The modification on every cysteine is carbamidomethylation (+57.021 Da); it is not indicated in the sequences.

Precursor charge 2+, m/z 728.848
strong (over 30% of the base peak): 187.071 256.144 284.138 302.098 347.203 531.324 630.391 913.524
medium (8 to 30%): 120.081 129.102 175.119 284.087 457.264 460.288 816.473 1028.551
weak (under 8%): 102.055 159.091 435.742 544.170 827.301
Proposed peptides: {"(-17.03)-QMGEDPWVAITAR": 0.99}
Monoisotopic mass: 1455.6816 Da | Bonds covered: 8 of 12 | Residues whose order the peaks leave open: Q1-E4, T11-A12
Fragment assignments: 175.119 -> y1, 347.203 -> y3, 460.288 -> y4, 531.324 -> y5, 630.391 -> y6, 816.473 -> y7, 913.524 -> y8, 457.264 -> y8^2, 1028.551 -> y9, 544.170 -> b5, 827.301 -> b7, 187.071 -> internal GE, 256.144 -> internal PW-CO, 284.087 -> internal GED-H2O, 284.138 -> internal PW, 302.098 -> internal GED, 102.055 -> imm(E), 159.091 -> imm(W)

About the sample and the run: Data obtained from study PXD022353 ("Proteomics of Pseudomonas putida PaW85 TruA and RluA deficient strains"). The origin of the sample is Pseudomonas putida KT2440. Conditions of this sample: strain: PaW85 (KT2440 isogenic); material: whole cells; genotype: wild type; medium: M9 glucose + casamino acids; time: mid-log phase. Protease for the digest: trypsin. The instrument was LTQ Orbitrap XL.